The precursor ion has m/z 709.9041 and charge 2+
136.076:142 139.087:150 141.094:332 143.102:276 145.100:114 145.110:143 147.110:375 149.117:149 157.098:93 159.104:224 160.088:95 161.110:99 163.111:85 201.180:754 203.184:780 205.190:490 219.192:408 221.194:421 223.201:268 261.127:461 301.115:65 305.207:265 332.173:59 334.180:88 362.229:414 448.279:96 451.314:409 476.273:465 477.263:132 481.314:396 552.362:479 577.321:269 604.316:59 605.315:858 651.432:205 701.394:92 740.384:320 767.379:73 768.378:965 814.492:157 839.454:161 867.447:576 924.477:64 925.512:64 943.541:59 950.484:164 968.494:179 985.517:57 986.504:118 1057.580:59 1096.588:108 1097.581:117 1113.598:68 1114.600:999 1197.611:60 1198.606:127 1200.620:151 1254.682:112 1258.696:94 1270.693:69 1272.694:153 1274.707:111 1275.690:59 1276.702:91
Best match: (+304.21)-GQDYLSK(+304.21) (moderate, 70%)
Annotation: 768.378 is b4 | 605.315 is b3 | 362.229 is b1 | 451.314 is y1 | 740.384 is a4 | 577.321 is a3 | 651.432 is y3 | 968.494 is b6 | 950.484 is b6-H2O | 814.492 is y4 | 136.076 is Y immonium | 701.394 is precursor-NH3++ | 1057.580 is y6

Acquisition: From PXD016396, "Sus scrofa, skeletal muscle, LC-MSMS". Taxonomy: Sus scrofa domesticus. The sample: run type: fraction series; strain: Duroc x Landrace x Large White crossbred; material: longissimus dorsi skeletal muscle; multiplexed diets: control (1.31% lysine), lysine deficiency (0.83% lysine), lysine rescue, pooled reference; fraction: 8. Digestion was done with trypsin. Acquisition: HCD on Orbitrap Fusion.